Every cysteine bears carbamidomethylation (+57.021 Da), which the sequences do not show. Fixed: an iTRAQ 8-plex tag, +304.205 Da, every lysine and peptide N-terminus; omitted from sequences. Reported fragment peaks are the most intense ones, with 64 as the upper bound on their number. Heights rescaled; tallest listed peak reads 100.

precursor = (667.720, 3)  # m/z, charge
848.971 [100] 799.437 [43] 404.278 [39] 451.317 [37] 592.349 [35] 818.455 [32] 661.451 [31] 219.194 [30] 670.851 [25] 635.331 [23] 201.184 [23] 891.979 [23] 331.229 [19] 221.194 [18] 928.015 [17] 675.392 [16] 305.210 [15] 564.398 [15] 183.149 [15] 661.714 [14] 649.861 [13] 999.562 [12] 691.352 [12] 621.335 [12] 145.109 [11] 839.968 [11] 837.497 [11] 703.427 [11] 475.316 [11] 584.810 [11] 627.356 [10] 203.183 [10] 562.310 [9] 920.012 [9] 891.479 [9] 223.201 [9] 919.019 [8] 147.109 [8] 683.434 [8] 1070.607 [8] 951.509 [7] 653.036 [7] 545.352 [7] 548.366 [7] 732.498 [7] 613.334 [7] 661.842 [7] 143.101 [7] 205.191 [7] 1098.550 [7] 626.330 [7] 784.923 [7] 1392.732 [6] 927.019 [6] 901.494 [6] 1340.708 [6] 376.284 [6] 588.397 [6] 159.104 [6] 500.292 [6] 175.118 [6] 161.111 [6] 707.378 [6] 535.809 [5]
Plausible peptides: no confident match
Precursor neutral mass: 2000.138 Da

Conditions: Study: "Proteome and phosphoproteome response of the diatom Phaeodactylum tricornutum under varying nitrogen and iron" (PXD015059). Species sampled: Phaeodactylum tricornutum. Conditions of this sample: material: cells. The digest was prepared with trypsin. Instrument of acquisition: LTQ Orbitrap Velos.